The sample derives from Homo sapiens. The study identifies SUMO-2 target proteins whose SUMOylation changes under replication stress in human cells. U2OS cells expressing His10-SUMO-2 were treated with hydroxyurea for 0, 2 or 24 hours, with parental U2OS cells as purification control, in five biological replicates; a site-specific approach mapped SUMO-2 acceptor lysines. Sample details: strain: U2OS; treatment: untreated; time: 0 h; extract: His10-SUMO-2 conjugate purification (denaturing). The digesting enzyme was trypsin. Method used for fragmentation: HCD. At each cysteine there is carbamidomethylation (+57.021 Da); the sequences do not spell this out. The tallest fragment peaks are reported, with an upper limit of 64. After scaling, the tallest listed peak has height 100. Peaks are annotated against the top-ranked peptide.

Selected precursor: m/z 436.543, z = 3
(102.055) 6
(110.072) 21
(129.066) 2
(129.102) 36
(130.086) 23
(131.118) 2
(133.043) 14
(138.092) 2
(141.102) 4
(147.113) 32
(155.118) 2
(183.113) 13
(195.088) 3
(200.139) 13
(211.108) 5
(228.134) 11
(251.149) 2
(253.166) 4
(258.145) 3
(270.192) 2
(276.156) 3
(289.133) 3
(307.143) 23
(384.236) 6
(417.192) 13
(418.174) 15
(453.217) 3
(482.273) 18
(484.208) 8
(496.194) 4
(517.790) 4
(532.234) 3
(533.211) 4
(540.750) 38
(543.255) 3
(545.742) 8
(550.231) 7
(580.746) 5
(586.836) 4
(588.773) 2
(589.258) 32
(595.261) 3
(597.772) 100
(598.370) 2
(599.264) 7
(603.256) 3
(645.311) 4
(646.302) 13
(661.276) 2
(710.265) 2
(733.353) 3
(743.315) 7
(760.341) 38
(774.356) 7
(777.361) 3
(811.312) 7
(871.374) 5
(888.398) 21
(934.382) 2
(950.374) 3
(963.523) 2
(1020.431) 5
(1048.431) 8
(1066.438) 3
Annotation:
m/z 147.113: y1
m/z 307.143: y2
m/z 550.231: y4
m/z 710.265: y5
m/z 811.312: y6
m/z 484.208: y7 2+
m/z 540.750: y8 2+
m/z 597.772: y9 2+
m/z 228.134: b2
m/z 598.370: b5
m/z 129.102: y1-H2O
m/z 130.086: y1-NH3
m/z 289.133: y2-H2O
m/z 417.192: y3-H2O
m/z 418.174: y3-NH3
m/z 533.211: y4-NH3
m/z 950.374: y7-NH3
m/z 532.234: y8-NH3 2+
m/z 588.773: y9-H2O 2+
m/z 589.258: y9-NH3 2+
m/z 211.108: b2-NH3
m/z 200.139: a2
m/z 270.192: internal LR
m/z 384.236: internal NLR
m/z 133.043: imm(C(cam))
Proposed peptide: INLRTCDQCK 0.99
Monoisotopic mass: 1306.6122 Da
Share of listed intensity explained: 62%
Backbone bonds with an ion: 8 of 9
Source protein: Zinc finger protein basonuclin-2 (BNC2, Q6ZN30)
Protein's organism: Homo sapiens
Observed mass: 1306.607 Da